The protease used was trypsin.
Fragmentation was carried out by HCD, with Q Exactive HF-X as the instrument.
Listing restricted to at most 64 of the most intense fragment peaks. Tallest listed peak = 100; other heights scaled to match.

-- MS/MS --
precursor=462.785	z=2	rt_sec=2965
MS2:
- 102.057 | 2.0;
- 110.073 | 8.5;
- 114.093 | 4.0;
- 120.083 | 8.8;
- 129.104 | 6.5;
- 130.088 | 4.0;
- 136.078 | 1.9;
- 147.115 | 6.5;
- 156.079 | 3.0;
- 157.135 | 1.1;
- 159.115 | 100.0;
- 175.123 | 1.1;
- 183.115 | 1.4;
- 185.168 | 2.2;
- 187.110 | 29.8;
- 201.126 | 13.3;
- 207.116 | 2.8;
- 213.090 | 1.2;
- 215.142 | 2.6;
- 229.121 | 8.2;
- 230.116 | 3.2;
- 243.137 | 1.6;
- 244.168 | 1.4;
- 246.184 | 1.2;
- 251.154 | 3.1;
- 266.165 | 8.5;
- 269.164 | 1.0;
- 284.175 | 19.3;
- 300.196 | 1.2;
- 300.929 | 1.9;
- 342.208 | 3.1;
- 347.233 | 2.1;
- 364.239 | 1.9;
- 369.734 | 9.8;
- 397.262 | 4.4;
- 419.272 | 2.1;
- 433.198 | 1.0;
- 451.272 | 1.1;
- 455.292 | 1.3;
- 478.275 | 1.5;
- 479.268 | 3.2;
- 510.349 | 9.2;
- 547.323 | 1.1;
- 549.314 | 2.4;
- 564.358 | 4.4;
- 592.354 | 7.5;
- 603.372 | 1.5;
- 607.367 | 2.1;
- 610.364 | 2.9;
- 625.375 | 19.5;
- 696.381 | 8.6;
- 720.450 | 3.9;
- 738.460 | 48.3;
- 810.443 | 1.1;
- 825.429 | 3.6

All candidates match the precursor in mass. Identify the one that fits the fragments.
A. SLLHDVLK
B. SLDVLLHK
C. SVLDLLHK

The answer is C.

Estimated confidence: high, 99%
Labelled peaks: y1 147.115; y2 284.175; y3 397.262; y4 510.349; y5 625.375; y6 738.460; y6++ 369.734; y7++ 419.272; b2 187.110; b3 300.196; y1-H2O 129.104; y1-NH3 130.088; y2-H2O 266.165; y5-H2O 607.367; y6-H2O 720.450; a2 159.115; int(LD-CO) 201.126; int(LD) 229.121; int(LH) 251.154; int(LDL) 342.208; int(LLH) 364.239; int(LDLL) 455.292; int(DLLH) 479.268; imm(H) 110.073